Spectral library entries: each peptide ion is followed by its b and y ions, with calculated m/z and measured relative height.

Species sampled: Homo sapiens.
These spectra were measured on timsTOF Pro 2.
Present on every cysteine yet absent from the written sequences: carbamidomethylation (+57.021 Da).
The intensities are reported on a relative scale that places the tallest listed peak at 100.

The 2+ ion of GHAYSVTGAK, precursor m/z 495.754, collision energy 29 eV
• 796.420;100 = y8
• 275.171;74 = y3
• 562.320;51 = y6
• 773.358;36 = b8
• 725.383;31 = y7

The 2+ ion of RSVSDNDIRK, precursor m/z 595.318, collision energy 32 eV
• 416.298;100 = y3
• 946.495;66 = y8
• 1033.527;53 = y9
• 774.338;51 = b7
• 645.368;21 = y5

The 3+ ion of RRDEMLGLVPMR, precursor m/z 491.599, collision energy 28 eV
• 403.212;100 = y3
• 429.716;71 = b7++
• 916.511;65 = y8
• 785.470;47 = y7
• 672.386;38 = y6
• 1045.553;29 = y9

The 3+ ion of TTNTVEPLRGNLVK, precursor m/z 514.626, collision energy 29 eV
• 448.787;100 = y8++
• 203.103;97 = b2
• 720.912;87 = y13++
• 613.367;80 = y11++
• 1025.610;69 = y9
• 670.388;68 = y12++
• 418.193;64 = b4
• 562.843;51 = y10++
• 530.330;49 = y5
• 513.309;39 = y9++
• 896.568;19 = y8

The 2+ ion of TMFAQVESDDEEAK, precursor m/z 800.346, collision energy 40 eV
• 380.164;100 = b3
• 1220.528;80 = y11
• 1367.596;80 = y12
• 1021.432;78 = y9
• 579.260;77 = b5
• 793.321;76 = y7
• 922.364;75 = y8
• 1149.491;75 = y10
• 233.095;69 = b2
• 591.262;55 = y5
• 807.371;30 = b7

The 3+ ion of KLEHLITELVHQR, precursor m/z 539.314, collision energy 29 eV
• 508.288;100 = b4
• 440.236;95 = y3
• 441.743;93 = y7++
• 744.420;90 = y12++
• 539.319;88 = b9++
• 367.732;84 = b6++
• 482.777;81 = b8++
• 270.156;72 = y4++
• 687.878;72 = y11++
• 835.504;71 = b7
• 734.456;65 = b6
• 588.853;62 = b10++
• 1108.647;55 = y9
• 964.546;51 = b8
• 621.372;48 = b5
• 539.305;44 = y4
• 781.432;40 = y6
• 995.563;36 = y8
• 882.479;29 = y7
• 652.389;14 = y5
• 1077.630;12 = b9

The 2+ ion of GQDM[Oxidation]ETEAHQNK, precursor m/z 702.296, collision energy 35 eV
• 956.443;100 = y8
• 526.273;81 = y4
• 1015.379;47 = b9
• 726.353;40 = y6
• 1103.479;34 = y9
• 597.310;16 = y5

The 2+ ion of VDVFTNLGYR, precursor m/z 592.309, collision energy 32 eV
• 723.378;100 = y6
• 969.515;93 = y8
• 395.204;77 = y3
• 846.436;74 = b8
• 870.447;69 = y7
• 1084.542;46 = y9
• 314.171;45 = b3
• 461.239;40 = b4
• 562.287;36 = b5
• 508.288;35 = y4
• 622.331;23 = y5